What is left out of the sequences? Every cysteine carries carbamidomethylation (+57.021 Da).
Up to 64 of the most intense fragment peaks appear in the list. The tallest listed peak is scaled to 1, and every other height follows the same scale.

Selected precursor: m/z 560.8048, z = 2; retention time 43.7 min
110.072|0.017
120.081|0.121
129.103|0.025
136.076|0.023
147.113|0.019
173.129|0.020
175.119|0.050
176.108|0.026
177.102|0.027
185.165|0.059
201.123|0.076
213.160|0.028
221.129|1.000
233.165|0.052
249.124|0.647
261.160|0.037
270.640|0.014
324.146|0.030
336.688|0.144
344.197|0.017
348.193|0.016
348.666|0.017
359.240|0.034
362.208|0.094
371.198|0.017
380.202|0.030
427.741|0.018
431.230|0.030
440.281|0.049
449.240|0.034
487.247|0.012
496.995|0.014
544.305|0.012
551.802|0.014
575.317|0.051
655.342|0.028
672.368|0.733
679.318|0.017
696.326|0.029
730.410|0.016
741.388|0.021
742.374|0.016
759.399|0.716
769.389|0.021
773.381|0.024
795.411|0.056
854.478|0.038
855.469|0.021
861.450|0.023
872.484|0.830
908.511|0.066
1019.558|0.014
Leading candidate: TFLSPSELAR
Reliability: confident, 99%
Mods: none; Chemical formula: C50H81N13O16; Monoisotopic mass: 1119.5924 Da; Precursor mass error: +2.3 ppm; Explained intensity: 88%; Protein's organism: Homo sapiens; Neutral mass: 1119.595 Da; Order not fixed by the main ion series: S6-E7, L8-A9
Assignments: y1+ (175.12); y3+ (359.24); y5+ (575.32); y6+ (672.37); y6++ (336.69); y7+ (759.40); y7++ (380.20); y8+ (872.48); y9+ (1019.56); b2+ (249.12); b3+ (362.21); b4+ (449.24); y6-NH3+ (655.34); y7-H2O+ (741.39); y7-NH3+ (742.37); y7-H2O++ (371.20); y8-H2O+ (854.48); y8-H2O++ (427.74); b3-H2O+ (344.20); b4-H2O+ (431.23); a2+ (221.13); p-H2O++ (551.80); int LS-CO (173.13); int LS (201.12); int FL-CO (233.17); int FL (261.16); int FLS (348.19); F immonium (120.08)

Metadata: Sampled organism(s): Homo sapiens. Precursor fragmentation: HCD.